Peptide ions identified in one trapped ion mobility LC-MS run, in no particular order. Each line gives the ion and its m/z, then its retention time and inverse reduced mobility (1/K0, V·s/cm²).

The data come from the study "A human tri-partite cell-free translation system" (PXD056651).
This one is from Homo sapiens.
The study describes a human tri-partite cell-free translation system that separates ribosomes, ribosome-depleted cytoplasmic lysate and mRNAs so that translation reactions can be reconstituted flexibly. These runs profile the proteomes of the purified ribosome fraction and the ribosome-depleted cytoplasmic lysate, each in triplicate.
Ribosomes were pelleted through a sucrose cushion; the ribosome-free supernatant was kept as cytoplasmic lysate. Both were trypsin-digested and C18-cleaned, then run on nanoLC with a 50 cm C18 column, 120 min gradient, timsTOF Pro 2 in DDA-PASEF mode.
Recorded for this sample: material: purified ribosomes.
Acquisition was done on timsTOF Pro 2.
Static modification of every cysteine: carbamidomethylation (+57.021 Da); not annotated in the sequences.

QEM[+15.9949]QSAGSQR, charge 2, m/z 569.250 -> 1/K0 0.857, RT 6.5 min
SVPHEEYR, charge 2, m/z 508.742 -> 1/K0 0.835, RT 11.9 min
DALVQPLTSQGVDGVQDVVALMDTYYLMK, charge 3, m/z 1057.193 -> 1/K0 1.220, RT 105.7 min
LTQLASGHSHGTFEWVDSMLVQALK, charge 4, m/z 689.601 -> 1/K0 0.942, RT 102.2 min
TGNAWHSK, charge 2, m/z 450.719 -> 1/K0 0.779, RT 8.8 min
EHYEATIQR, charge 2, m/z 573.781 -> 1/K0 0.864, RT 17.3 min
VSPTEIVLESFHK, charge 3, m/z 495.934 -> 1/K0 0.792, RT 80.3 min
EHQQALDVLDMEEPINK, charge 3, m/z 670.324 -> 1/K0 0.842, RT 71.1 min
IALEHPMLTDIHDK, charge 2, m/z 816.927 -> 1/K0 1.071, RT 52.8 min
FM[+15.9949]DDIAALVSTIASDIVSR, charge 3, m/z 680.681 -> 1/K0 0.985, RT 106.2 min
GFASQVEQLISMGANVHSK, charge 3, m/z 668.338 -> 1/K0 0.925, RT 94.1 min
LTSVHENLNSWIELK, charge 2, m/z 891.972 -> 1/K0 1.131, RT 74.0 min
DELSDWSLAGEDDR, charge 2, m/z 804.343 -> 1/K0 1.034, RT 71.7 min
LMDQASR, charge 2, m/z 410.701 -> 1/K0 0.737, RT 13.1 min
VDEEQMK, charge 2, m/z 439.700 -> 1/K0 0.761, RT 11.3 min
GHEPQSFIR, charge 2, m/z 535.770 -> 1/K0 0.865, RT 24.8 min
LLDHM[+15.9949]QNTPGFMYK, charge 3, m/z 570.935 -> 1/K0 0.775, RT 51.8 min
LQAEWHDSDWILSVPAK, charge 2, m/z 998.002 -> 1/K0 1.160, RT 83.9 min
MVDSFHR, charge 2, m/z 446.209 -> 1/K0 0.789, RT 18.5 min
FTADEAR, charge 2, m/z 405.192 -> 1/K0 0.755, RT 14.5 min
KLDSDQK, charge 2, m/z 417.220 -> 1/K0 0.745, RT 1.6 min
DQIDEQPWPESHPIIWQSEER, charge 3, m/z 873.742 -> 1/K0 0.961, RT 78.2 min
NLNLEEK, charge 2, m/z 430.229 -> 1/K0 0.791, RT 25.2 min
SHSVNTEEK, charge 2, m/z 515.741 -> 1/K0 0.829, RT 7.4 min
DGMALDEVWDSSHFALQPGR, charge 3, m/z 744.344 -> 1/K0 0.981, RT 95.1 min
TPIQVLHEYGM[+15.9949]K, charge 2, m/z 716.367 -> 1/K0 1.019, RT 47.3 min
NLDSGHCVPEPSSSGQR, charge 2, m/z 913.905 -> 1/K0 1.062, RT 24.6 min
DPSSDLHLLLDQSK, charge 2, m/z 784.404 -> 1/K0 1.057, RT 76.0 min
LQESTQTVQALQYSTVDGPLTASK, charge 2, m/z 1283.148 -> 1/K0 1.306, RT 76.5 min
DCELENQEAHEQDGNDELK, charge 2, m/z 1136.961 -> 1/K0 1.176, RT 30.9 min
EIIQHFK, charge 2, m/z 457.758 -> 1/K0 0.817, RT 25.3 min
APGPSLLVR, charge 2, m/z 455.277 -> 1/K0 0.784, RT 70.4 min
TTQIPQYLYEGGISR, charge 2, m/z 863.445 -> 1/K0 1.074, RT 71.5 min
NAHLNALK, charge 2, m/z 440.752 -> 1/K0 0.802, RT 14.2 min
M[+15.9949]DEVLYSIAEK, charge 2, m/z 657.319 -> 1/K0 0.943, RT 60.1 min
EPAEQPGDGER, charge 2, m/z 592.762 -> 1/K0 0.868, RT 10.7 min
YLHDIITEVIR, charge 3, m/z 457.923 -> 1/K0 0.783, RT 77.0 min
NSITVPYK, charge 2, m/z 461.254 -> 1/K0 0.778, RT 39.0 min